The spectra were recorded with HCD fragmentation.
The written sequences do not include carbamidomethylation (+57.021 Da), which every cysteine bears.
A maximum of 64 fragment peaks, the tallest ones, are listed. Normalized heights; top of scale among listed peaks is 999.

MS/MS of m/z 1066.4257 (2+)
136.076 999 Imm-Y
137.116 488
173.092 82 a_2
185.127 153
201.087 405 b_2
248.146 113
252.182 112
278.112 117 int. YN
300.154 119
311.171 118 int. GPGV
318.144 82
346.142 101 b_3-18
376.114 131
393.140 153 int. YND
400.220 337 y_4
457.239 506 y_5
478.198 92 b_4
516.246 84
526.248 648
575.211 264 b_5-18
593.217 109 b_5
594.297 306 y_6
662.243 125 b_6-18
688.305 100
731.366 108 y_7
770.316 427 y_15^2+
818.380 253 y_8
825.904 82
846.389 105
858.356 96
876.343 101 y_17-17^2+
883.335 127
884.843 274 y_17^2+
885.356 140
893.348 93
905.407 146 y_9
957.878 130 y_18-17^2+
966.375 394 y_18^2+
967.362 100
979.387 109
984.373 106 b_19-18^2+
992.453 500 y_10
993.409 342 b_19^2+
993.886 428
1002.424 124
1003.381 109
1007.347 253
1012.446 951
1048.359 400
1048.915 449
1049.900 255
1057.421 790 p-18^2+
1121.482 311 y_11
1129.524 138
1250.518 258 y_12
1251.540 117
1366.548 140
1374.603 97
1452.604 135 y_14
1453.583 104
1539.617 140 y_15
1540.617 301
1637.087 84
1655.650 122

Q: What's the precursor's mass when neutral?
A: 2130.837 Da, i.e. (m/z − 1.00728) × 2.

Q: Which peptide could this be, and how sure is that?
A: EAYNDSSDEESSSHHGPGVQ (prob. 0.99)

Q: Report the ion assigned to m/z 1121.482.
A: That's y_11 at m/z 1121.482, in other words the last 11 residues (ESSSHHGPGVQ), charge 1+.